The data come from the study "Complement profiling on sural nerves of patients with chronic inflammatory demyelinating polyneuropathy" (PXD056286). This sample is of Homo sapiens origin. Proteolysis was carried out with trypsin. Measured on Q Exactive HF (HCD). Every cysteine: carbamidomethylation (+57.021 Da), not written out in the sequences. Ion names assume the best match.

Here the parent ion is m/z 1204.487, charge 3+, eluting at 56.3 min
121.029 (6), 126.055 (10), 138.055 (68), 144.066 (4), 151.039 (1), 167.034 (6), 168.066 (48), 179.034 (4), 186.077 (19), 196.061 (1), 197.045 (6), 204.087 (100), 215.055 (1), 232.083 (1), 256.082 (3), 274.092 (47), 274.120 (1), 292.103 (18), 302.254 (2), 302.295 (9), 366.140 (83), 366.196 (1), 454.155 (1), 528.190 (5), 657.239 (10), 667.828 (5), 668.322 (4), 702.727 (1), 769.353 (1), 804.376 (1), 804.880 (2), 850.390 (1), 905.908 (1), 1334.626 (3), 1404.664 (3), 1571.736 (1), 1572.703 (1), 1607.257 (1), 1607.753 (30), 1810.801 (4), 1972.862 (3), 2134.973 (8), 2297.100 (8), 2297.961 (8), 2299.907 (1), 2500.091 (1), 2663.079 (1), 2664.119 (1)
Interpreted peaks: nothing assigned
Likeliest peptide: no reliable match
Neutral mass: 3610.439 Da